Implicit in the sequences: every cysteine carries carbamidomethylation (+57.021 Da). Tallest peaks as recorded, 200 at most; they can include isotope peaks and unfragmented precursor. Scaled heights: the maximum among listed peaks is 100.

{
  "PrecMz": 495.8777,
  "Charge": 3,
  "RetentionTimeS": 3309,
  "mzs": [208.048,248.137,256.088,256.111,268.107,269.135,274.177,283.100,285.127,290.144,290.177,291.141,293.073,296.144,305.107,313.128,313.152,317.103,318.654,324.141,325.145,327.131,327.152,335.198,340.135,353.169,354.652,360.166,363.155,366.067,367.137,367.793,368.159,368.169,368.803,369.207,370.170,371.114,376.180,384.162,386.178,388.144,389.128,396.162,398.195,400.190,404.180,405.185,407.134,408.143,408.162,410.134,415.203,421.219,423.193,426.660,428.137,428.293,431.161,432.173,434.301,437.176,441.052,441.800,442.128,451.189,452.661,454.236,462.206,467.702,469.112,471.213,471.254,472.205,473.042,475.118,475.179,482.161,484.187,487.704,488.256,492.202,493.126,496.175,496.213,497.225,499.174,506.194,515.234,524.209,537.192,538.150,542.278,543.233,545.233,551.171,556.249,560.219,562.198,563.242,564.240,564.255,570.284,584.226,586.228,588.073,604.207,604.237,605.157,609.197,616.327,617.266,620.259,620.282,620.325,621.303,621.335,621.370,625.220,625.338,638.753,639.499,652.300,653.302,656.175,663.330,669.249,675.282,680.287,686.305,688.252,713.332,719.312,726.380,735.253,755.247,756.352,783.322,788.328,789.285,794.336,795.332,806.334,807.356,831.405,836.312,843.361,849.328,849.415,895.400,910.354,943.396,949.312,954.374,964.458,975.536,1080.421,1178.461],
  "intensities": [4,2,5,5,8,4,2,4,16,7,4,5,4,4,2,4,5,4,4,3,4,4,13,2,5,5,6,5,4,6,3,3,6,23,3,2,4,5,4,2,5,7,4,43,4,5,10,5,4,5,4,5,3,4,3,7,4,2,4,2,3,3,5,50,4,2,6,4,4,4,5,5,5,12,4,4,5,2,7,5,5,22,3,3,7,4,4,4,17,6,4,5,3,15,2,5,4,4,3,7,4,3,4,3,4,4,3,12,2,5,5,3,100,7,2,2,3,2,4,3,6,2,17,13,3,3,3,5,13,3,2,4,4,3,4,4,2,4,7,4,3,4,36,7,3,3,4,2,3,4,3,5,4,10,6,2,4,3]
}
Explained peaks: y2 +DR at 290.144 | y4 +SD at 492.202 | y5 +A at 563.242 | y6 +G at 620.259 | y7 +W at 806.334 | y8 +H at 943.396 | y8^2 at 472.205 | b3 +[Gln->pyro-Glu]-QFH at 396.162 | b4 +F at 543.233 | b5 +H at 680.287 | b7^2 +WG at 462.206 | y3-NH3 at 388.144 | y4-NH3 at 475.179 | y5-H2O at 545.233 | y7-H2O at 788.328 | b6-NH3 at 849.328 | b10-H2O at 1178.461 | a3 at 368.169 | a4 at 515.234 | a5 at 652.300 | internal ASDD at 389.128 | internal FHW at 471.213 | a5 13C at 653.302
Assignment: [Gln->pyro-Glu]-QFHFHWGASDDR
Match probability: 0.99
Mods: cyclisation to pyroglutamate on the N-terminus; Formula: C68H84N20O19; Error: -7.3 ppm; Neutral mass: 1484.611 Da; Order not shown by the fragments: Q1-H3, S9-D10, D11-R12

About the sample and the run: Enzymatic digestion was performed using trypsin. Run on timsTOF Pro.